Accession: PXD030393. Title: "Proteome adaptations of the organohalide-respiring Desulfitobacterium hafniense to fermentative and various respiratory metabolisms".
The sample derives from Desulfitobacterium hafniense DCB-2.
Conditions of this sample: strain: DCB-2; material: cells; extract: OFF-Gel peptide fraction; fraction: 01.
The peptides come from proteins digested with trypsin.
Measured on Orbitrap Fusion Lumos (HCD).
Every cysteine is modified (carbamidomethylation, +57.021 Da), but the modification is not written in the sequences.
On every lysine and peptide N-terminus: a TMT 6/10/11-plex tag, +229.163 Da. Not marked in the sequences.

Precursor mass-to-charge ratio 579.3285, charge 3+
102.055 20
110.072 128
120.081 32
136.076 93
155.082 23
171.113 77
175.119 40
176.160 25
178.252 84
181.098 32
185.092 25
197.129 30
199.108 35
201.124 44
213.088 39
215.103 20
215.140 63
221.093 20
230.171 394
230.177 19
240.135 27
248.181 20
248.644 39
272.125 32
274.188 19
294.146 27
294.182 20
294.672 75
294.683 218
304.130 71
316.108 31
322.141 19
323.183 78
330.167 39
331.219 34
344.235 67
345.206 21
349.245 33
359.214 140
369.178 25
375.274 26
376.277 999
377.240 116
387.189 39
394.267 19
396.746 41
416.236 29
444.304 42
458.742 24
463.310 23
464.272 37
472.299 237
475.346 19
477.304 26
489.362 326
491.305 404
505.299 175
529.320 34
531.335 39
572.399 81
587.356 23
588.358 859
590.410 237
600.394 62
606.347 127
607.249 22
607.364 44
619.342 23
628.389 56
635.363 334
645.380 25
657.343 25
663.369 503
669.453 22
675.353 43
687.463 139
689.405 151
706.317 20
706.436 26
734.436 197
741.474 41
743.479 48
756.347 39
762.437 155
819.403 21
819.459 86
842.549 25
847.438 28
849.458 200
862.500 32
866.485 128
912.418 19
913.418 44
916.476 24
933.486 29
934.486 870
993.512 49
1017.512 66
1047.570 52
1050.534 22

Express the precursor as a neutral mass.
1734.964 Da, i.e. (m/z − 1.00728) × 3.

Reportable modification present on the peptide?
No, there is none to report.

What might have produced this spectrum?
#1 FQTGVGDITPDK, probability 0.99

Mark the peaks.
376.28 is y1; 934.49 is b7; 588.36 is y3; 663.37 is b4; 491.31 is y2; 230.17 is whole tag; 294.68 is y3^2; 505.30 is b2; 762.44 is b5; 689.41 is y4; 606.35 is b3; 377.24 is b1; 819.46 is b6; 171.11 is internal-TP-CO; 215.14 is internal-IT; 1047.57 is b8; 330.17 is internal-DIT; 213.09 is internal-PD; 387.19 is internal-GDIT; 199.11 is internal-TP; 349.25 is a1; 120.08 is imm F; 181.10 is internal-TP-H2O; 272.13 is internal-VGD; 197.13 is internal-IT-H2O; 477.30 is a2; 185.09 is internal-PD-CO; 916.48 is b7-H2O; 345.21 is y4^2

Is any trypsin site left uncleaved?
Zero missed sites.